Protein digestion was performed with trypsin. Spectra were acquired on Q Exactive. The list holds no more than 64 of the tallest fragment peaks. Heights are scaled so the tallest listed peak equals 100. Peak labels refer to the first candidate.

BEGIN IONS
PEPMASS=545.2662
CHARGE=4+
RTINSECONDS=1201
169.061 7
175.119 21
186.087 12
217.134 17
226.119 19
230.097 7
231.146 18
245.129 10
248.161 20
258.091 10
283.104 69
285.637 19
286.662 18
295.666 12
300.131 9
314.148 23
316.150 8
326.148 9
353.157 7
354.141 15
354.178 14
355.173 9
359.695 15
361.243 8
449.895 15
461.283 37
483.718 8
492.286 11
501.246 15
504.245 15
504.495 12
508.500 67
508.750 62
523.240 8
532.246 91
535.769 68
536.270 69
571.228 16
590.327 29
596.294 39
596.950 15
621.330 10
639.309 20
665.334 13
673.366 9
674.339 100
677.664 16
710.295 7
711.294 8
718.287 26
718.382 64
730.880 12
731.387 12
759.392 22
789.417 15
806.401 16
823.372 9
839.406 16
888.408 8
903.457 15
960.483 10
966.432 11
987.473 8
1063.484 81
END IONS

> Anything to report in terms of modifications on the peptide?
Yes, this peptide carries carbamidomethylation on C5 and carbamidomethylation on C12.

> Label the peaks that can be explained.
- 175.119: y1+
- 217.134: a2+
- 226.119: PQ internal
- 230.097: PC[Carbamidomethyl]-CO internal
- 231.146: y4++
- 245.129: b2+
- 258.091: PC[Carbamidomethyl] internal
- 286.662: y5-H2O++
- 295.666: y5++
- 354.178: PQQ internal
- 449.895: y12+++
- 461.283: y4+
- 483.718: y8++
- 501.246: b4+
- 508.500: y18++++
- 508.750: y18++++ isotope
- 523.240: y9-H2O++
- 532.246: y9++
- 571.228: PQQC[Carbamidomethyl]G internal
- 590.327: y5+
- 596.294: y10++
- 665.334: y12-H2O++
- 674.339: y12++
- 677.664: y18+++
- 730.880: y13++
- 731.387: y13++ isotope
- 759.392: y14++
- 806.401: y7+
- 839.406: y15++
- 888.408: b8+
- 966.432: y8+
- 987.473: b9+
- 1063.484: y9+

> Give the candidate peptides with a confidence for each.
FPQQC[Carbamidomethyl]GIGVKPC[Carbamidomethyl]SEEGTKR [99%]